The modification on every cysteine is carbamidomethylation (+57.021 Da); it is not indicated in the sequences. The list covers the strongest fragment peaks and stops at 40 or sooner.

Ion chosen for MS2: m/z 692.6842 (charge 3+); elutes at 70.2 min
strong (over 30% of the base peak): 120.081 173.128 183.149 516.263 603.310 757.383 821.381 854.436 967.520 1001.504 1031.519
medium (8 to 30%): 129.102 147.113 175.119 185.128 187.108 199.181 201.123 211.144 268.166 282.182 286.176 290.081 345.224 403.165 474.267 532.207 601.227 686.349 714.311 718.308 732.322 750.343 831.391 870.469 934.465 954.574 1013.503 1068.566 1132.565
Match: VSIECELITPIAM[Oxidation]EEGLR - 99%
Chemical formula: C88H150N22O31S2
Share of listed intensity explained: 75%
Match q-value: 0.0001
From protein: Elongation factor Tu (tuf, A0A857DGL7)
Taxon: Dehalobacter restrictus
Matched peaks: internal-SI-CO (173.128), y1+ (175.119), internal-PI-CO (183.149), internal-IA (185.128), b2+ (187.108), internal-SI (201.123), internal-PI (211.144), b3-H2O+ (282.182), internal-EC (290.081), y3+ (345.224), internal-IEC (403.165), y4+ (474.267), y9++ (516.263), internal-IECE (532.207), y5+ (603.310), y6-CH4SO+ (686.349), b6+ (718.308), y6+ (750.343), y7-CH4SO+ (757.383), y7+ (821.381), b7+ (831.391), y8-CH4SO+ (870.469), y8+ (934.465), y9-CH4SO+ (967.520), y9-H2O+ (1013.503), y9+ (1031.519), y10-CH4SO+ (1068.566), y10+ (1132.565)

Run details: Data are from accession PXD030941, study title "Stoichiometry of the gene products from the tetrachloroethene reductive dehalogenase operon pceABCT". Derived from Dehalobacter restrictus. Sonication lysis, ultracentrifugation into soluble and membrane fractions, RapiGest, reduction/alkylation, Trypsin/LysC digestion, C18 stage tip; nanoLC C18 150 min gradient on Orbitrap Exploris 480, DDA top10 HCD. Proteins were subjected to digestion with trypsin. For these measurements the instrument was Orbitrap Exploris 480 and fragmentation was done by HCD.